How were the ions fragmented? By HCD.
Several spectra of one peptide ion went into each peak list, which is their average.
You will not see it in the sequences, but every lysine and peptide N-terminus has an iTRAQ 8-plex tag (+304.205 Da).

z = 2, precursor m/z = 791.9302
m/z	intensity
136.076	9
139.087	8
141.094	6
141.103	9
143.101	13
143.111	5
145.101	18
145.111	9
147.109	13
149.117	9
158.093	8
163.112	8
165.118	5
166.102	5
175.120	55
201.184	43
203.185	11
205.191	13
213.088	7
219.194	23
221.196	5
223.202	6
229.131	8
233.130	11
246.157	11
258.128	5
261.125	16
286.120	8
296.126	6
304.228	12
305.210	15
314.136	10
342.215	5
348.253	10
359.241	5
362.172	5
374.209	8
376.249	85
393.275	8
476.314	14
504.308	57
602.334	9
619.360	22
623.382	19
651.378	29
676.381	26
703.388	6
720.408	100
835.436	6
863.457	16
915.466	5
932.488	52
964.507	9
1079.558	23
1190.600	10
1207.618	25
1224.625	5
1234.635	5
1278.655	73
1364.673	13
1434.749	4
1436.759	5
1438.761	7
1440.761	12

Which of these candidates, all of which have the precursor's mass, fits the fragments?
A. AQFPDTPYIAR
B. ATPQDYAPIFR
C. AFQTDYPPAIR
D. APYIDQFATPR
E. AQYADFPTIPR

Which one? A, AQFPDTPYIAR.

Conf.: 0.99
Peaks accounted for: imm Y at 136.076, y1-NH3 at 158.093, y1 at 175.120, PD internal at 213.088, y2-NH3 at 229.131, PY-CO internal at 233.130, y2 at 246.157, PY internal at 261.125, PDT-H2O internal at 296.126, tag ion at 305.210, PDT internal at 314.136, y3-NH3 at 342.215, a1 at 348.253, y3 at 359.241, TPY internal at 362.172, PYI internal at 374.209, b1 at 376.249, a2 at 476.314, b2 at 504.308, y5-NH3 at 602.334, y5 at 619.360, a3 at 623.382, b3 at 651.378, y6 at 720.408, y7 at 835.436, b5 at 863.457, y8-NH3 at 915.466, y8 at 932.488, b6 at 964.507, y9 at 1079.558, y10-NH3 at 1190.600, y10 at 1207.618, b8 at 1224.625